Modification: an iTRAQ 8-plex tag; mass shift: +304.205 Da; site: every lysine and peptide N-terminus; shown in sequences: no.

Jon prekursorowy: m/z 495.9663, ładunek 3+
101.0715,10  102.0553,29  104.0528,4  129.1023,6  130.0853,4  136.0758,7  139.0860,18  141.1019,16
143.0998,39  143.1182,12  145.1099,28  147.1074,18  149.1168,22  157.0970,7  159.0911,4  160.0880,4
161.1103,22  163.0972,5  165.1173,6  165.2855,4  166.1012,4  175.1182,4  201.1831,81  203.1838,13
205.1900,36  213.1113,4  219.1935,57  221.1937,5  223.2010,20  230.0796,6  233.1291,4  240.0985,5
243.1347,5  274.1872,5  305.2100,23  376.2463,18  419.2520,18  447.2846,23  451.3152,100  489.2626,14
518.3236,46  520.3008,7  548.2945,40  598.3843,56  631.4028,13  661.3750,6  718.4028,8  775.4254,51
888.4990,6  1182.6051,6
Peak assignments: 451.3152 is y1 +K, 598.3843 is y2 +F, 419.2520 is b1 +N, 548.2945 is b2 +E, 661.3750 is b3 +L, 718.4028 is b4 +G, 775.4254 is b5 +G, 888.4990 is b6 +I, 520.3008 is a2, 102.0553 is immonium E, 305.2100 is tag ion
Candidates:
  NELGGIFK (0.99)
Monoisotopic mass: 1484.8812 Da
Precursor error: -2.8 ppm
Cleavages seen: 7 of 7
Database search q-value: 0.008
Protein match: 1-phosphatidylinositol 4,5-bisphosphate phosphodiesterase (A0A3Q1G8B1)
Species: Acanthochromis polyacanthus

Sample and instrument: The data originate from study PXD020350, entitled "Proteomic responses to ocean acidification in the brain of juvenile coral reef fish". The sample analysed here came from Acanthochromis polyacanthus. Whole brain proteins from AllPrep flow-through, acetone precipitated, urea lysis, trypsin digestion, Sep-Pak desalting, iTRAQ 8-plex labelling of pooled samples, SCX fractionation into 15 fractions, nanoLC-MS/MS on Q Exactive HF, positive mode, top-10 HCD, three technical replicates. Recorded for this sample: material: whole brain; time: juvenile, 5 weeks old; extract: protein, tryptic peptides, SCX fractionated; mixed channels: control and elevated CO2 (short-term, long-term, inter-generational) for sensitive and tolerant parental phenotypes. Protease: trypsin. Run on Q Exactive HF.